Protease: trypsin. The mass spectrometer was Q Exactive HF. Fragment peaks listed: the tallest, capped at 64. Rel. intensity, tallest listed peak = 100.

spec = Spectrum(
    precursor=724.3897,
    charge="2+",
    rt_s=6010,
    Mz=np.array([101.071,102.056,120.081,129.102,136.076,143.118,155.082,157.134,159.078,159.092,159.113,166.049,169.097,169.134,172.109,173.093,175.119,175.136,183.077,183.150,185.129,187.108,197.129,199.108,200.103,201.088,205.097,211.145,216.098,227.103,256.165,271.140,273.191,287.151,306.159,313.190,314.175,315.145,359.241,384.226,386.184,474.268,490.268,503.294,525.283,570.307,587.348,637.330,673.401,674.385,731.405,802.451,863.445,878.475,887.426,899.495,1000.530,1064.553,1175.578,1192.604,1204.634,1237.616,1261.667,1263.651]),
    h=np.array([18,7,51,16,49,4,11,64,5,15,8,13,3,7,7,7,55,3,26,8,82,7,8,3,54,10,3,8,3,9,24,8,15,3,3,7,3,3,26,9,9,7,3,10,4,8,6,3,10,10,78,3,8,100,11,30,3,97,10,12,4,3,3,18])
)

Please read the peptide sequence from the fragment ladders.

Precursor m/z 724.3897 at 2+ works out to 1446.765 Da neutral mass.

y series, C-terminal end first, starting from the mass of water plus a proton (19.018):
y1 175.119: +156.101 = R
y3 359.241: +184.122 = a gap that fits A + L/I (order open)
y4 474.268: +115.027 = D
y5 587.348: +113.080 = L/I
y6 674.385: +87.037 = S
y7 731.405: +57.020 = G
y8 878.475: +147.070 = F
y9 1064.553: +186.078 = W
y10 1192.604: +128.051 = Q
y11 1263.651: +71.047 = A
Difference between MH+ and the last y ion: 184.12 = a gap that fits A + L/I (order open)

b ladder from the N-terminus, baseline proton = 1.007:
b2 185.129: +184.122 = a gap that fits A + L/I (order open)
b3 256.165: +71.036 = A
b4 384.226: +128.061 = Q
b5 570.307: +186.081 = W

From these steps alone: <gap 184.122>AQWFGSLD<gap 184.122>R. Any L could be I.

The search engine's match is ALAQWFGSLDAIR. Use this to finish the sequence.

- AL: calculated 184.121, observed 184.122
- AI: calculated 184.121, observed 184.122
Peptide mass: 1446.762 Da (calculated).

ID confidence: secure, 99%
Marked peaks:
y8+: 878.475
y9+: 1064.553
b2+: 185.129
y7+: 731.405
a2+: 157.134
y1+: 175.119
AQ internal: 200.103
F immonium: 120.081
y3+: 359.241
b3+: 256.165
Q immonium: 101.071
y11+: 1263.651
W immonium: 159.092
y10+: 1192.604
y10-NH3+: 1175.578
y6+: 674.385
AQW internal: 386.184
b4+: 384.226
b5+: 570.307
y4+: 474.268
AQ-CO internal: 172.109
LAQ internal: 313.190
y5+: 587.348
QW-CO internal: 287.151
QW internal: 315.145
FG internal: 205.097